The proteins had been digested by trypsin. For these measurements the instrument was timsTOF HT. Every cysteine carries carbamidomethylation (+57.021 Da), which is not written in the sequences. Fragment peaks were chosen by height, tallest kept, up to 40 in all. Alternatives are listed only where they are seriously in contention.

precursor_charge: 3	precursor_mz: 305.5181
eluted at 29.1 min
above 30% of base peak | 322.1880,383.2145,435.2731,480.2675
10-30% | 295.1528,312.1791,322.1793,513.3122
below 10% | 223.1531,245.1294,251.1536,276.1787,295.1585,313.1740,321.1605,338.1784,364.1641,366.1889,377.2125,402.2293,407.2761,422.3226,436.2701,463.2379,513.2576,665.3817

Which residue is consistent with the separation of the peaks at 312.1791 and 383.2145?
The separation is 71.0354, consistent with alanine (A) at residue mass 71.0371.

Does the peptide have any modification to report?
None.

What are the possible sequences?
HIAIPAHR
Posterior probability: 0.99

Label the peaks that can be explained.
223.1531	a2
251.1536	b2
295.1528	y2-NH3
312.1791	y2
322.1880	b3
366.1889	y3-NH3
383.2145	y3
407.2761	a4
435.2731	b4
463.2379	y4-NH3
480.2675	y4

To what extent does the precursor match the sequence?
Against the calculated m/z of 305.5155, the error is +8.6 ppm.

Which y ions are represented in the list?
y2, y3 and y4.